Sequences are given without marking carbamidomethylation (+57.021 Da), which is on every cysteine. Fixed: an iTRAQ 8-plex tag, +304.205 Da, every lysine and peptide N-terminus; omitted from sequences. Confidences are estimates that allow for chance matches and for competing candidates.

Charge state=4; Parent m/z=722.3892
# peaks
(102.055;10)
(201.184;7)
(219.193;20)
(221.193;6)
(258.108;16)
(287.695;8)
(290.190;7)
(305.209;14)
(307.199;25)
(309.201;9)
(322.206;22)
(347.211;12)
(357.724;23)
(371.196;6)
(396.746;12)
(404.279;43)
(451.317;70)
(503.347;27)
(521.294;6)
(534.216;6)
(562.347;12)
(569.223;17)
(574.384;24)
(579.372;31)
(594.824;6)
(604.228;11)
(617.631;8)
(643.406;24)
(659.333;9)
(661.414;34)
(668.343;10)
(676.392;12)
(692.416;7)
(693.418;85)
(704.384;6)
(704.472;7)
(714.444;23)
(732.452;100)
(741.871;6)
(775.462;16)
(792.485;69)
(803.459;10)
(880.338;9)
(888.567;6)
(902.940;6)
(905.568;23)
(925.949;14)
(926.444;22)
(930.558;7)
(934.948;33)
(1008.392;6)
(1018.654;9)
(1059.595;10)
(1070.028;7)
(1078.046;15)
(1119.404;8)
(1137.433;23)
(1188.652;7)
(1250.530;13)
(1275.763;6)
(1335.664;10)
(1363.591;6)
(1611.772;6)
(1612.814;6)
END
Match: VVASAPTEEM(ox)FEQELIVNQK
Confidence: very high, 99%
Alternative assignments: none
Calculated mass: 2885.5306 Da
Mass error: -1.0 ppm
Bond coverage: 16 of 19
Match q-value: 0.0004
Protein: Uncharacterized protein (PTTT1_LOCUS38569, A0A8J9SAW3)
Location: 90-109
Peaks accounted for: immonium E at 102.055 | internal-EQ at 258.108 | y2++ at 290.190 | whole tag at 305.209 | y3++ at 347.211 | y4++ at 396.746 | b1 at 404.279 | y1 at 451.317 | b2 at 503.347 | internal-FEQE at 534.216 | y2-NH3 at 562.347 | b3 at 574.384 | y2 at 579.372 | internal-PTEEM(ox) at 604.228 | b4-H2O at 643.406 | b4 at 661.414 | y3-NH3 at 676.392 | y3 at 693.418 | b5-H2O at 714.444 | b5 at 732.452 | y4-NH3 at 775.462 | y4 at 792.485 | y5 at 905.568 | b7 at 930.558 | y6 at 1018.654 | b8 at 1059.595 | y15++ at 1078.046 | b9 at 1188.652 | y8 at 1275.763 | b10 at 1335.664 | b12 at 1611.772

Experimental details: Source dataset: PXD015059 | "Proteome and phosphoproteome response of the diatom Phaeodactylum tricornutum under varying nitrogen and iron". Derived from Phaeodactylum tricornutum. Recorded for this sample: material: cells. enzyme=trypsin. The measurements were made on LTQ Orbitrap Velos.